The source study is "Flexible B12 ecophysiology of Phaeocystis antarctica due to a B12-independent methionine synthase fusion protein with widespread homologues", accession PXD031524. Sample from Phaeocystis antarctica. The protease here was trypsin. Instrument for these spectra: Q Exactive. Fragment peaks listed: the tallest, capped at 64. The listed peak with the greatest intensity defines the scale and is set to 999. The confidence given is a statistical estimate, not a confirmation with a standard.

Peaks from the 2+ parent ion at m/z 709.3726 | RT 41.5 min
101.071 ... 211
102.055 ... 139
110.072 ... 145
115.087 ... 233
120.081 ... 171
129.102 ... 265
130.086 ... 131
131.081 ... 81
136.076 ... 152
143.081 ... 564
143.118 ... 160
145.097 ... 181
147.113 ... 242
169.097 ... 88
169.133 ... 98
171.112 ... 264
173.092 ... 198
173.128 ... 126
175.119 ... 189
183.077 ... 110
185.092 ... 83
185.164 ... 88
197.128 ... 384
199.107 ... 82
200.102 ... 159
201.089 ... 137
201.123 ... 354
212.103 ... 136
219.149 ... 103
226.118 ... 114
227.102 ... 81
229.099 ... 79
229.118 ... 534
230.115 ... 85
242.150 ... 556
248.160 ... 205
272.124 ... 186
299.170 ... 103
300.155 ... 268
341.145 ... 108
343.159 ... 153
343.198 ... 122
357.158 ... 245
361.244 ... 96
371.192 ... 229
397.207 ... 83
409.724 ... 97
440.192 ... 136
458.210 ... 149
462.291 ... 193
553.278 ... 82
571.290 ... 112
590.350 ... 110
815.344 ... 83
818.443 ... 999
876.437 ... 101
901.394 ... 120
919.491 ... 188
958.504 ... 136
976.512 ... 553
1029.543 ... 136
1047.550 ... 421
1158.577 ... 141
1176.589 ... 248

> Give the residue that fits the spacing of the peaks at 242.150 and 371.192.
Taking the difference yields 129.042, in agreement with glutamate (E), residue mass 129.043.

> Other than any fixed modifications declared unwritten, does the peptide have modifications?
No, there is none to report.

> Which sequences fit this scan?
AAVEAGTPMQTLTK 99%

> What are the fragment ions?
101.071 [Imm-Q], 102.055 [Imm-E], 115.087 [a2], 129.102 [y1-H2O], 130.086 [y1-NH3], 143.081 [b2], 143.118 [internal-AV-CO], 147.113 [y1], 171.112 [internal-AV], 173.092 [internal-EA-CO], 183.077 [internal-EA-H2O], 199.107 [internal-TP], 201.089 [internal-EA], 201.123 [internal-VE-CO], 212.103 [internal-QT-H2O], 229.099 [internal-PM], 229.118 [internal-VE], 230.115 [internal-QT], 242.150 [b3], 248.160 [y2], 300.155 [internal-AVE], 343.198 [a4], 357.158 [internal-PMQ], 361.244 [y3], 371.192 [b4], 409.724 [y7^2], 462.291 [y4], 571.290 [internal-PMQTL], 590.350 [y5], 818.443 [y7], 919.491 [y8], 958.504 [y9-H2O], 976.512 [y9], 1029.543 [y10-H2O], 1047.550 [y10], 1158.577 [y11-H2O], 1176.589 [y11]

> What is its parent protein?
anthranilate phosphoribosyltransferase (PANT1444_LOCUS11811, A0A7S0HR39), residues 332 to 345.

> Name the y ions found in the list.
y1, y2, y3, y4, y5, y7, y8, y9, y10 and y11.